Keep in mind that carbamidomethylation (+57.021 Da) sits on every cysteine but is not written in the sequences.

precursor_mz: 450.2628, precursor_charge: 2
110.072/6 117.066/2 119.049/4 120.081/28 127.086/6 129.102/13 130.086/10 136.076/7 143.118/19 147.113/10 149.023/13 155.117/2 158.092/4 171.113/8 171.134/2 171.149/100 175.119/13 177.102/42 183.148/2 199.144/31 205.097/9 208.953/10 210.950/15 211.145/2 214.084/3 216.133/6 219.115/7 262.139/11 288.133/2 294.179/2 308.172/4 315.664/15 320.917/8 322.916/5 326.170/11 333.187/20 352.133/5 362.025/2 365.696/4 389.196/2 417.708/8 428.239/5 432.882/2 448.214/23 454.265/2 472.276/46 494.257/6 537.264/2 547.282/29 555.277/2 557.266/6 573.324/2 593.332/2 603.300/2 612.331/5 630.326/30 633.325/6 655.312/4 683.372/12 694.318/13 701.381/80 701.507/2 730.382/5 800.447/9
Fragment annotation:
m/z 129.102: y(1)-H2O
m/z 130.086: y(1)-NH3
m/z 143.118: internal VA-CO
m/z 147.113: y(1)
m/z 171.113: internal VA
m/z 171.149: a(2)
m/z 183.148: internal PL-CO
m/z 199.144: b(2)
m/z 211.145: internal PL
m/z 262.139: y(2)
m/z 326.170: internal PLD
m/z 454.265: y(4)-H2O
m/z 472.276: y(4)
m/z 573.324: y(5)
m/z 612.331: y(6)-H2O
m/z 683.372: y(7)-H2O
m/z 701.381: y(7)
m/z 800.447: y(8)
ID: VVAGTPLDK
Estimated confidence: almost certain
Calculated mass: 898.5124 Da; Intensity explained: 48%; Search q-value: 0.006; Protein's organism: Dictyostelium discoideum; Stretches of unproven order: A3-G4, P6-L7

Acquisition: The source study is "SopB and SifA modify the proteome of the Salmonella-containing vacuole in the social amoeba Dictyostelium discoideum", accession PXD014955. Species in the dataset: Dictyostelium discoideum and Salmonella enterica subsp. enterica serovar Typhimurium str. 14028S. Recorded for this sample: fraction: gel slice 7. Digestion: trypsin. The peptide ions were fragmented by HCD; the mass spectrometer was Q Exactive.